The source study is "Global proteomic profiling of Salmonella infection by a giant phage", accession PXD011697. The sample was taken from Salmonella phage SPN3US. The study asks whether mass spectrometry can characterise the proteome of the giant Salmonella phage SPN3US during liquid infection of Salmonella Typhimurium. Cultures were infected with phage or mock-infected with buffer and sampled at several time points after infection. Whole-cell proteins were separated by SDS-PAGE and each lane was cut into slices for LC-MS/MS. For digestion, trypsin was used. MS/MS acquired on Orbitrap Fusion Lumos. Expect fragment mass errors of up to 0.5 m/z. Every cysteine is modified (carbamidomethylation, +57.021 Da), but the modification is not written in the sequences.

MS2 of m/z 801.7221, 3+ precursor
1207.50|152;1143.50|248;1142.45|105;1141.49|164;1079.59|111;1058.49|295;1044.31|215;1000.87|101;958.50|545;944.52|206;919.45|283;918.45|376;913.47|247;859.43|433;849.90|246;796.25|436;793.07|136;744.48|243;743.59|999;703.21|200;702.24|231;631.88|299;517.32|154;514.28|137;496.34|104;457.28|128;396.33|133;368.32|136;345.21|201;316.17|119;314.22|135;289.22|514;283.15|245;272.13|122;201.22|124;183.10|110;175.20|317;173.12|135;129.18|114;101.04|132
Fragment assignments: 175.20 (y1 +R), 289.22 (y2 +N), 517.32 (y4 +VE), 913.47 (y8), 457.28 (y8++), 1141.49 (y10 +PM), 743.59 (y13++ +GMR), 849.90 (y15++ +PD), 702.24 (y18+++ +SYR), 918.45 (b8), 631.88 (b11++ +GMR), 1058.49 (b19++), 958.50 (b9-NH3), 272.13 (a3 or y2-NH3), 919.45 (b8 isotope), 1142.45 (y10 isotope)
Assignment: LGESYRPDGMRPMPIGEVENR (strong)
Mods: none | Chemical formula: C101H163N31O33S2 | Error: -1.1 ppm | Bonds covered: 8 of 20 | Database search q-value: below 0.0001 | Source protein: Uncharacterized protein (SPN3US_0060, G5DEF3) | Location: 94-114 | Protein's organism: Salmonella phage | Residues whose order the peaks leave open: L1-E3, S4-R6, P7-D8, G9-R11, P12-M13, P14-E17, V18-E19